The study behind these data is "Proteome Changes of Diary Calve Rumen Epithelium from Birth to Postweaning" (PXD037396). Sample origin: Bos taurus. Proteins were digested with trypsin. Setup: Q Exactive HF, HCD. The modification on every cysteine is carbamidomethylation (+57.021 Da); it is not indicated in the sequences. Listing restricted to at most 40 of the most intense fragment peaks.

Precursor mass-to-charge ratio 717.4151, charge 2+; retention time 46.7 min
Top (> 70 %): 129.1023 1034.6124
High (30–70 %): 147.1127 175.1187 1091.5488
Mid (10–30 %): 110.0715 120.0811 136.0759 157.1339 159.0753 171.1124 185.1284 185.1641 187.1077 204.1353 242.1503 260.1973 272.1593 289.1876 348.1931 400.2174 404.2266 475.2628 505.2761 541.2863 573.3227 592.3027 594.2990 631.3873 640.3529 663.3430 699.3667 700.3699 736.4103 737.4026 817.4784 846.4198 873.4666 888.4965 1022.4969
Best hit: TGLQPALLVHWAK [very high]
PTMs: none
Molecular formula: C68H108N18O16
Theoretical neutral mass: 1432.8191 Da
Mass error: -2.4 ppm
Backbone bonds with an ion: 7 of 12
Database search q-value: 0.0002
Species: Bos taurus
Measured neutral mass: 1432.816 Da
Peak labels: imm. H 110.0715, y1-H2O 129.1023, y1 147.1127, b2 159.0753, b3 272.1593, b4 400.2174, y3 404.2266, y4 541.2863, y10-NH3++ 573.3227, int(PALLVH) 631.3873, y5 640.3529, y6-NH3 736.4103, y9 1034.6124